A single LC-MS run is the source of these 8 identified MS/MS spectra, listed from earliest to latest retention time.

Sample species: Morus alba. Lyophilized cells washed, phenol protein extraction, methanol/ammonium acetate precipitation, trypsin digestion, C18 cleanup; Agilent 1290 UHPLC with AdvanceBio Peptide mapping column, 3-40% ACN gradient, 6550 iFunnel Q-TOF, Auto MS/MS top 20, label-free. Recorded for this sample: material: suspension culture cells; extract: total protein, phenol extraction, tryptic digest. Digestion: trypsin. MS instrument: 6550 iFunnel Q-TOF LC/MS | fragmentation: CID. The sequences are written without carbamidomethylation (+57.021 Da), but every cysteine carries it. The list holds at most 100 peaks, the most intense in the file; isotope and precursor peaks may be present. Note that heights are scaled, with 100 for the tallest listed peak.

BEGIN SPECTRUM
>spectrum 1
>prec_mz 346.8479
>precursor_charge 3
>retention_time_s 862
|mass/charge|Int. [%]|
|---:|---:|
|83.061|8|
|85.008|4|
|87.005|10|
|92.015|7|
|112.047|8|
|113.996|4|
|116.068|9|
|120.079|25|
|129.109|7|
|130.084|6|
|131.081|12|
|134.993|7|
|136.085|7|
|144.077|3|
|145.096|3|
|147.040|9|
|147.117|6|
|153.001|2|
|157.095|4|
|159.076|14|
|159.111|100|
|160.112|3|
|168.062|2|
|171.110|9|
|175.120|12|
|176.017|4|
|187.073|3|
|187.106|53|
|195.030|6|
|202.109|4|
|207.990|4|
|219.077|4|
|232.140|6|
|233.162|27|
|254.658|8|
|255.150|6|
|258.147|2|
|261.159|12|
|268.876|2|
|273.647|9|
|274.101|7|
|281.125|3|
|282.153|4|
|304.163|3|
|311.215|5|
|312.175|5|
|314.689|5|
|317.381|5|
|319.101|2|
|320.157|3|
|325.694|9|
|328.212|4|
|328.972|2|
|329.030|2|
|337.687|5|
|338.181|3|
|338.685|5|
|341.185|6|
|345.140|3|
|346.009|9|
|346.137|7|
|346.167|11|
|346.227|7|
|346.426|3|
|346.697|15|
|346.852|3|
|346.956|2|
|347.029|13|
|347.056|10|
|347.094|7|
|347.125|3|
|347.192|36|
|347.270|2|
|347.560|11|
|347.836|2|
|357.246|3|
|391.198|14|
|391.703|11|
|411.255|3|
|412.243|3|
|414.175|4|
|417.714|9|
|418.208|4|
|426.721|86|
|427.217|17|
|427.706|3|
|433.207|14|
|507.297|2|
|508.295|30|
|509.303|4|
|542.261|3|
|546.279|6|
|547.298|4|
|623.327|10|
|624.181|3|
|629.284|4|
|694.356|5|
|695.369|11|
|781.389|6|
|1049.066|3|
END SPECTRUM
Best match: SVASADPVHR (99%)
Assignments: internal AS-28 131.081 | internal AS 159.076 | a2 159.111 | a2 13C 160.112 | internal VA 171.110 | y1 175.120 | b2 187.106 | b3 258.147 | internal SAD 274.101 | y2 312.175 | internal ASAD 345.140 | y7^2+ 391.198 | y7^2+ 13C 391.703 | y8-18^2+ 417.714 | y8-17^2+ 418.208 | y8^2+ 426.721 | y4 508.295 | y4 13C 509.303 | y5 623.327 | y6 694.356 | y7 781.389

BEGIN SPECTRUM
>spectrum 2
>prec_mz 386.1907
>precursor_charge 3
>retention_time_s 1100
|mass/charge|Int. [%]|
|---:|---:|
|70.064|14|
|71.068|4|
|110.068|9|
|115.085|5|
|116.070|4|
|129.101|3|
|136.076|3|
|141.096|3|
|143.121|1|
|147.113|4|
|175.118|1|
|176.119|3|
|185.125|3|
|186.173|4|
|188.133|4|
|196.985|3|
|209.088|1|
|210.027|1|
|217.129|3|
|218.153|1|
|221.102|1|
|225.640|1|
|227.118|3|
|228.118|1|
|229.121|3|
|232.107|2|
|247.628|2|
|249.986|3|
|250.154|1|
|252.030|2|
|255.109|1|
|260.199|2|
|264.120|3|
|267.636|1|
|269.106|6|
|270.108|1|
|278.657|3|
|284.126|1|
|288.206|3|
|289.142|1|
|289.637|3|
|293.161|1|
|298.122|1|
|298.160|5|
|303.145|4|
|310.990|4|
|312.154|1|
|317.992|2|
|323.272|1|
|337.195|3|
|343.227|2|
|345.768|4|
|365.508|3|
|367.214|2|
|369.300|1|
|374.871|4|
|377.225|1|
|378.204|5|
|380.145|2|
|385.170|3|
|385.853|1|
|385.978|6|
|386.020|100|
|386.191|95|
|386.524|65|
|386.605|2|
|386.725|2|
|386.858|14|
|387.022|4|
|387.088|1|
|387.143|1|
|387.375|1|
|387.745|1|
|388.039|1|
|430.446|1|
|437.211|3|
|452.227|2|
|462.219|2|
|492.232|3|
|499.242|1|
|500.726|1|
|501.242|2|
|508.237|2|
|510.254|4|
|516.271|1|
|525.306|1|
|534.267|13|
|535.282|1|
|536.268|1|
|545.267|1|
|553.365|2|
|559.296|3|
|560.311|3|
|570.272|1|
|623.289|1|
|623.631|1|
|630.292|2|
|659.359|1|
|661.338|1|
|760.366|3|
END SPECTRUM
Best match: HMKPEPFDR (99%)
Assignments: immonium P 70.064 | immonium H 110.068 | y1 175.118 | b4^2+ 247.628 | y4^2+ 267.636 | b2 269.106 | b2 13C 270.108 | b5-18^2+ 303.145 | b5^2+ 312.154 | prec^3+ 386.191 | prec^3+ 13C 386.524 | prec^3+ 13C2 386.858 | y3 437.211 | y8-18^2+ 501.242 | y8^2+ 510.254 | y4 534.267 | b5 623.289 | y6 760.366

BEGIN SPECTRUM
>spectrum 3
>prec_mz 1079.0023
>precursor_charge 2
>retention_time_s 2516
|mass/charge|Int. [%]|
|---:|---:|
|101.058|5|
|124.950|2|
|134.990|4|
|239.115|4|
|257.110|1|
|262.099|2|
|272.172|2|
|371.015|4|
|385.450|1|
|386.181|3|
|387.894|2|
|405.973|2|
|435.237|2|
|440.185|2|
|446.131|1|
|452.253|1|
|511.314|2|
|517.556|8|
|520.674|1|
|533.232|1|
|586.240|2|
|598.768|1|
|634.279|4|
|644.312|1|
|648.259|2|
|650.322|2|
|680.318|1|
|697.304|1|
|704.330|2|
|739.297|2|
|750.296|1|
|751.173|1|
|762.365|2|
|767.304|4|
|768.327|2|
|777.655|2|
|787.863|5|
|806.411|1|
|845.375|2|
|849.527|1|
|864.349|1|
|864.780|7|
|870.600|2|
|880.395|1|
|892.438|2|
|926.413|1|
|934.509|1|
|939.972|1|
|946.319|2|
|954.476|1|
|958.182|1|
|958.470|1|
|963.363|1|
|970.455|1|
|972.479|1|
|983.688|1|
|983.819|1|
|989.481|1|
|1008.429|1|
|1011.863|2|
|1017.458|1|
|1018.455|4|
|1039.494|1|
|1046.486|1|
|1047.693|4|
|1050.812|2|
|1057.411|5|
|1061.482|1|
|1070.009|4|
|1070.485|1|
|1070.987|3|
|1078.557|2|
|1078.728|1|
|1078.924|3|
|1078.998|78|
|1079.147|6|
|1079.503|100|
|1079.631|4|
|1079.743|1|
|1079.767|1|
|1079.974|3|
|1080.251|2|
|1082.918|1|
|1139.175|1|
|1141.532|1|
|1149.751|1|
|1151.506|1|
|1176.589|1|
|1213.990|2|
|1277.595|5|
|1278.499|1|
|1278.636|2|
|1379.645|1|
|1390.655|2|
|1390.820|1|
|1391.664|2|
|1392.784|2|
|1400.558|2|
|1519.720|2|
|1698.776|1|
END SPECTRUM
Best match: YSSSNVEIHTFNQSQYPR (90%)
Assignments: y2 272.172 | y3 435.237 | y5 650.322 | b7-17 750.296 | b8 880.395 | y7 892.438 | b9 1017.458 | y8 1039.494 | prec-18^2+ 1070.009 | prec-17^2+ 1070.485 | prec-17^2+ 13C 1070.987 | prec^2+ 1078.998 | prec^2+ 13C 1079.503 | y10 1277.595 | b12 1379.645 | y12 1519.720

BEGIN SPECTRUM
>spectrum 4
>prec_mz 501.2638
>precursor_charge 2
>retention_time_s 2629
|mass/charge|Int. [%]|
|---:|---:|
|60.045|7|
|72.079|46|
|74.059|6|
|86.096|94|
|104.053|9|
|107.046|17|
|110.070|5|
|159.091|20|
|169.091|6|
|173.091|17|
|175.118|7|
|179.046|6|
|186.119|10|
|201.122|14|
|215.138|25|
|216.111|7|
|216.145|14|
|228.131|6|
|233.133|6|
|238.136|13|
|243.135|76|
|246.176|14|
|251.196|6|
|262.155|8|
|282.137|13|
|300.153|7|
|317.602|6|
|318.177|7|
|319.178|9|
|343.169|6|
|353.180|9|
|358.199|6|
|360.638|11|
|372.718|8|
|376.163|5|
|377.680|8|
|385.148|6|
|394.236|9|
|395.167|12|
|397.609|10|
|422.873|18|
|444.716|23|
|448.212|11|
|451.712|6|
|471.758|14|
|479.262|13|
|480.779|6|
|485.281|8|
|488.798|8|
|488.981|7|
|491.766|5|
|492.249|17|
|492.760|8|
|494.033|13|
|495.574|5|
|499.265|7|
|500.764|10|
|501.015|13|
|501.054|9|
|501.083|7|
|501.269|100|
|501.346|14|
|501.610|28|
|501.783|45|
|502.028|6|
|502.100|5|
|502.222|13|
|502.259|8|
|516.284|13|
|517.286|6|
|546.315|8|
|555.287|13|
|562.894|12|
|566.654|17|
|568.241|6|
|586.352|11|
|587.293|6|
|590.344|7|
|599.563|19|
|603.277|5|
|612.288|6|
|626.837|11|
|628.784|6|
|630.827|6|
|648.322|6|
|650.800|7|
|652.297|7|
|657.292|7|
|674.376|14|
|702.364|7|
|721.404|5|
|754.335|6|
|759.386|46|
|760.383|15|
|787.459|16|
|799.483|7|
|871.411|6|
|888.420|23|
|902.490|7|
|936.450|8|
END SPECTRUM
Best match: IEGWGNLGR (99%)
Assignments: immonium L/I 86.096 | immonium W 159.091 | y1 175.118 | a2 215.138 | b2 243.135 | b3 300.153 | y6-17^2+ 343.169 | y8^2+ 444.716 | prec-18^2+ 492.249 | y5-17 499.265 | y5 516.284 | y5 13C 517.286 | b6 657.292 | y6 702.364 | y7 759.386 | y7 13C 760.383 | y8 888.420

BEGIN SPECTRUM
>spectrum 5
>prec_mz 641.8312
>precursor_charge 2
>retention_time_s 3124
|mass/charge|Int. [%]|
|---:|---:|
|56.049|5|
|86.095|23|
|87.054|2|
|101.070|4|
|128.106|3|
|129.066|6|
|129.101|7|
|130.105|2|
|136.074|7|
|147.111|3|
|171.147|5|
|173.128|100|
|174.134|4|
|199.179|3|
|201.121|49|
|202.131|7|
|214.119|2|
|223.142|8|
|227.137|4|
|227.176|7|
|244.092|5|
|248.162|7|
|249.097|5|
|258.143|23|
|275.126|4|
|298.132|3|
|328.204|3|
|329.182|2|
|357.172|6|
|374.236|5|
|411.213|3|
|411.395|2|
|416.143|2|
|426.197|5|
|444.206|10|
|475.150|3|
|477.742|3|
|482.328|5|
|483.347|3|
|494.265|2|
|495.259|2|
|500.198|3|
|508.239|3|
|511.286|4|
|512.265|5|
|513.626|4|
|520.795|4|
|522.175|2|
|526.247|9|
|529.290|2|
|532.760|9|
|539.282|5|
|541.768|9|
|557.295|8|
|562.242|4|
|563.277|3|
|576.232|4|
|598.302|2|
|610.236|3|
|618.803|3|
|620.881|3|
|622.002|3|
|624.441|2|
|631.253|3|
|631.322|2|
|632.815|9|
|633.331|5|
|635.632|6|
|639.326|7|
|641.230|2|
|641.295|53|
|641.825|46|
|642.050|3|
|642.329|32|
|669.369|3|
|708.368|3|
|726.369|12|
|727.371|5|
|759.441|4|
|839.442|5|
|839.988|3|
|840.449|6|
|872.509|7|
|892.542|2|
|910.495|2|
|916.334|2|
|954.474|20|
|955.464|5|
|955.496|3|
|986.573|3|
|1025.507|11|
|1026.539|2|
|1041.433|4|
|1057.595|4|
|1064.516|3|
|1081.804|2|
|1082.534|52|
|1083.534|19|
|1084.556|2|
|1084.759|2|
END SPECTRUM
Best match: SLGADLSIDYTK (99%)
Assignments: immonium L/I 86.095 | internal GA-28 101.070 | internal GA 129.066 | y1-18 129.101 | y1-18 13C 130.105 | immonium Y 136.074 | y1 147.111 | a2 173.128 | b2 201.121 | internal GAD 244.092 | y2 248.162 | b3 258.143 | b4 329.182 | internal LGAD 357.172 | b5-18 426.197 | b5 444.206 | y8^2+ 477.742 | y4-18 508.239 | y4 526.247 | y10-18^2+ 532.760 | b6-18 539.282 | y10^2+ 541.768 | b6 557.295 | y11^2+ 598.302 | prec-18^2+ 632.815 | y5 639.326 | prec^2+ 641.825 | prec^2+ 13C 642.329 | y6-18 708.368 | y6 726.369 | y6 13C 727.371 | y7 839.442 | y7 13C 840.449 | y8 954.474 | y9 1025.507 | y10-18 1064.516 | y10 1082.534 | y10 13C 1083.534

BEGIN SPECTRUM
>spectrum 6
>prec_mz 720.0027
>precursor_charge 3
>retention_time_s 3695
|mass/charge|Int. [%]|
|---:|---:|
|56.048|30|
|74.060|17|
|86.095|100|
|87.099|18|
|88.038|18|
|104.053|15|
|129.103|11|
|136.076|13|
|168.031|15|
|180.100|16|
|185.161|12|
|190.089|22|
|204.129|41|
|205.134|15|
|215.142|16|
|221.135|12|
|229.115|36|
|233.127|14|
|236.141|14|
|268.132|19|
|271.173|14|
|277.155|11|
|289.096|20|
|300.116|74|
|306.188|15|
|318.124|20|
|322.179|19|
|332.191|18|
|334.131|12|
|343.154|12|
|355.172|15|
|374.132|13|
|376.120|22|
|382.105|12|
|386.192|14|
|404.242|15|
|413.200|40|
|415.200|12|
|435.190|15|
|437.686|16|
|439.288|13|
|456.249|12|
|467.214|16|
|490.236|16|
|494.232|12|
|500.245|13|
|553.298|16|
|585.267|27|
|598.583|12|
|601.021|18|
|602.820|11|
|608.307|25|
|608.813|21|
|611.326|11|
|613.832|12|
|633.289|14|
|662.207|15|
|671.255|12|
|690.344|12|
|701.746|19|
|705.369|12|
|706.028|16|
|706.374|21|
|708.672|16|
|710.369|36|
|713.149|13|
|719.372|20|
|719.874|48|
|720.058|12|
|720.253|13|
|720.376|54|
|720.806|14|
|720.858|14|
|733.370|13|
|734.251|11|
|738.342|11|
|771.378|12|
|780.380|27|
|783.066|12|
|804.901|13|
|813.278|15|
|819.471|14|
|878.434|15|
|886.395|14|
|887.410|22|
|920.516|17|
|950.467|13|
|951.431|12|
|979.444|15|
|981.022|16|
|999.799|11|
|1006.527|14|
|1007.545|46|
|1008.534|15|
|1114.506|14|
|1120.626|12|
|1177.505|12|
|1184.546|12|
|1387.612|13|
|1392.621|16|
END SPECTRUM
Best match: IVDQCSNGGLDLDYNTAFR (90%)
Assignments: immonium T 74.060 | immonium L/I 86.095 | immonium L/I 13C 87.099 | immonium D 88.038 | immonium Y 136.076 | a2 185.161 | y6^2+ 386.192 | y7-17^2+ 435.190 | b4 456.249 | y8^2+ 500.245 | y5 608.307 | y6 771.378 | y7 886.395 | y9 1114.506 | b13 1387.612

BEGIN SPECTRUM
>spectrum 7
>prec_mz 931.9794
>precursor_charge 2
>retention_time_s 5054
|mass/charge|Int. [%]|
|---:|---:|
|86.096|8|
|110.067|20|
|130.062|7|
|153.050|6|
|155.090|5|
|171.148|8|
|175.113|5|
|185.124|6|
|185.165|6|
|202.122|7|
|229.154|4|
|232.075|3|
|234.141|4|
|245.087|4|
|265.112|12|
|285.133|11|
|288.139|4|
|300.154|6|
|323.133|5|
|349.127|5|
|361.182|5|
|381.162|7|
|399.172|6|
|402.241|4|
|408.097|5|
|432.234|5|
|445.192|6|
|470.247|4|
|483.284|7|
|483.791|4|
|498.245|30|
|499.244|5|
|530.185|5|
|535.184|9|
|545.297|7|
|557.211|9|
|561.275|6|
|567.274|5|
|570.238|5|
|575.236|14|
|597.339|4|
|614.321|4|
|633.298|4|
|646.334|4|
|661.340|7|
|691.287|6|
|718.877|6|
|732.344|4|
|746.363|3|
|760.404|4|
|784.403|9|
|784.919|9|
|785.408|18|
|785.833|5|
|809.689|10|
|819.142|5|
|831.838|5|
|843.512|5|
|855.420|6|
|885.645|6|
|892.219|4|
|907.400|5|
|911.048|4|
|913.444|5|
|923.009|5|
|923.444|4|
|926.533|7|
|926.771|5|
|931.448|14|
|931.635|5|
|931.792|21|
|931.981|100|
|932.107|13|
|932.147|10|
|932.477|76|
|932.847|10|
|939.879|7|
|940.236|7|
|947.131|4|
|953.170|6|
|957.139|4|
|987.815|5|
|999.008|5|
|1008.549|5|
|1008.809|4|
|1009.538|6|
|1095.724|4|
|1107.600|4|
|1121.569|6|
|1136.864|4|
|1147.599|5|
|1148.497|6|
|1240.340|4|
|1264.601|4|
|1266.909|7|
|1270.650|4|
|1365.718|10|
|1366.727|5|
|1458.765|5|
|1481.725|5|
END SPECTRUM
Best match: HFNVPFGSYAVELVAGR (90%)
Assignments: immonium L/I 86.096 | b2 285.133 | b3-18 381.162 | b3 399.172 | y4 402.241 | a4 470.247 | b4 498.245 | b4 13C 499.244 | prec-17^2+ 923.444 | y11 1121.569 | y13 1365.718 | y13 13C 1366.727

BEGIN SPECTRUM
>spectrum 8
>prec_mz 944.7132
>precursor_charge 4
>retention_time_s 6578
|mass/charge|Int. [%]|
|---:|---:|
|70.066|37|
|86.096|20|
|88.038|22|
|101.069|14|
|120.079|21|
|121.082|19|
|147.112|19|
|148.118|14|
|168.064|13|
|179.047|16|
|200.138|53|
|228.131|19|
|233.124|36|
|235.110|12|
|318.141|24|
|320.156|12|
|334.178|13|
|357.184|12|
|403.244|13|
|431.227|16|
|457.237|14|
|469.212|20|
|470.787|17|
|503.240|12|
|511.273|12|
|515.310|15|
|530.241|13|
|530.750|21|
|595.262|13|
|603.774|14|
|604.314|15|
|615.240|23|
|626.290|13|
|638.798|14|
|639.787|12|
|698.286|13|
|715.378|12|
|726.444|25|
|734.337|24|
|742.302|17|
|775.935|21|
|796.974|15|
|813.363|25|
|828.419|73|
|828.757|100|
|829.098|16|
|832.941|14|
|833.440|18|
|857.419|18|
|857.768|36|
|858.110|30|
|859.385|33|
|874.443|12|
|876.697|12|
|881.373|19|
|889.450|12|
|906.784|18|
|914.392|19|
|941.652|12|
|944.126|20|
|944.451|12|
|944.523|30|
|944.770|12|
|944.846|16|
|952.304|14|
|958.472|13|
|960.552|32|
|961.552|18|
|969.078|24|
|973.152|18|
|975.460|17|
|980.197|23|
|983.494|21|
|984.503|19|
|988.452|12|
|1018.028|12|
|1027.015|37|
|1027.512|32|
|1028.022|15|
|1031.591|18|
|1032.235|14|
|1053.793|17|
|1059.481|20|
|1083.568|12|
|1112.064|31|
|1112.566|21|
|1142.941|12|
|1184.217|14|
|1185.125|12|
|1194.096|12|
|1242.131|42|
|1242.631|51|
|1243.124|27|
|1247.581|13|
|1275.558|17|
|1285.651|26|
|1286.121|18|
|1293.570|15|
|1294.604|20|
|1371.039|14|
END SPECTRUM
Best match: NIQTCLEEAFSPYGISDWNSVFWAPHPGGAAIIK (99%)
Assignments: immonium P 70.066 | immonium L/I 86.096 | immonium D 88.038 | immonium Q 101.069 | immonium F 120.079 | y1 147.112 | a2 200.138 | b2 228.131 | internal PYG 318.141 | internal PYGI 431.227 | b4 457.237 | y8 726.444 | y15^2+ 775.935 | y23^3+ 828.419 | y23^3+ 13C 828.757 | y23^3+ 13C2 829.098 | y16^2+ 832.941 | y16^2+ 13C 833.440 | y24^3+ 857.419 | b7 859.385 | y10 960.552 | y10 13C 961.552 | y27^3+ 973.152 | y18^2+ 983.494 | b8 988.452 | y19-18^2+ 1018.028 | y19^2+ 1027.015 | y19^2+ 13C 1027.512 | y19^2+ 13C2 1028.022 | y11 1031.591 | b9 1059.481 | y20^2+ 1083.568 | y21^2+ 1112.064 | y21^2+ 13C 1112.566 | y23^2+ 1242.131 | y23^2+ 13C 1242.631 | y23^2+ 13C2 1243.124 | b11-18 1275.558 | y24^2+ 1285.651 | b11 1293.570